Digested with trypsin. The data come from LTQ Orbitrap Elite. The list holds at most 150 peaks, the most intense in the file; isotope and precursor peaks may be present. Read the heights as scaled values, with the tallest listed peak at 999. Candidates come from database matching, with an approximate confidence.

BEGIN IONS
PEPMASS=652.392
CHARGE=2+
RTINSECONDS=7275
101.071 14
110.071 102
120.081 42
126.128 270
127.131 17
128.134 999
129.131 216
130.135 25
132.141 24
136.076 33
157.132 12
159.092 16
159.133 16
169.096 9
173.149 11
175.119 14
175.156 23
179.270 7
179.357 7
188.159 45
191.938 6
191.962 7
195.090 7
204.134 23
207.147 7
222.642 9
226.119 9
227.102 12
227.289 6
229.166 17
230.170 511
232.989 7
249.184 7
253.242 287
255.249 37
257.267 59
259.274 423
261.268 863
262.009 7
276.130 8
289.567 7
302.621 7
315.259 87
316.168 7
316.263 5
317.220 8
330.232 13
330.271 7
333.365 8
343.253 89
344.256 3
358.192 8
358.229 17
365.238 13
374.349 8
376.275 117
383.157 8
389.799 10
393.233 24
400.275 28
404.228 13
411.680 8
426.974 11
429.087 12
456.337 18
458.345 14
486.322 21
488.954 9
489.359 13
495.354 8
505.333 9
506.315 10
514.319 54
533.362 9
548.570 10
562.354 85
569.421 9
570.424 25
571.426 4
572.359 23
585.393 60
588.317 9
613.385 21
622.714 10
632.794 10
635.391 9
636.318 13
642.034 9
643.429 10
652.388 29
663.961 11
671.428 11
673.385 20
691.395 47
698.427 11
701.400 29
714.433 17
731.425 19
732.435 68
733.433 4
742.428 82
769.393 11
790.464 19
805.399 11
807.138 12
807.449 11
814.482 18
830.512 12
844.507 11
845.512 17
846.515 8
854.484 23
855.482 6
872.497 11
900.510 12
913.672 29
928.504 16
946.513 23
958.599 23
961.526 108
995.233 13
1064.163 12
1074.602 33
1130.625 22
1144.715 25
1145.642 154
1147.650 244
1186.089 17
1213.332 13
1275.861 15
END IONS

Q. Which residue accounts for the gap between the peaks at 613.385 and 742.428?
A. The match is glutamate (E): gap 129.043, residue mass 129.043.

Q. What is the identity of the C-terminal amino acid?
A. Lysine [K].

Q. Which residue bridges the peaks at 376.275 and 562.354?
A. Difference 186.079, in line with tryptophan (W) (residue mass 186.079).

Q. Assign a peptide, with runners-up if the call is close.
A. [+229.1629]-IGNVEWK[+229.1629]
Confidence in the match: 98%

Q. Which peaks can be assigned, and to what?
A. 126.128: reporter | 127.131: reporter | 128.134: reporter | 129.131: reporter | 130.135: reporter | 159.092: immonium W | 230.170: cleaved tag | 315.259: a1 | 316.263: a1 iso1 | 343.253: b1 | 344.256: b1 iso1 | 376.275: y1 | 400.275: b2 | 486.322: a3 | 514.319: b3 | 562.354: y2 | 585.393: a4 | 613.385: b4 | 652.388: prec^2+ | 673.385: y3-18 | 691.395: y3 | 714.433: a5 | 742.428: b5 | 790.464: y4 | 900.510: a6 | 928.504: b6 | 961.526: y6

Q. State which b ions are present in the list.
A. b1, b2, b3, b4, b5 and b6.

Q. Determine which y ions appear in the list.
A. y1, y2, y3, y4 and y6.

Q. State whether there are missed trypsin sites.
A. Zero.

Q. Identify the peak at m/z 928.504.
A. Identity of m/z 928.504: b6 - the first 6 residues (IGNVEW), charge 1+.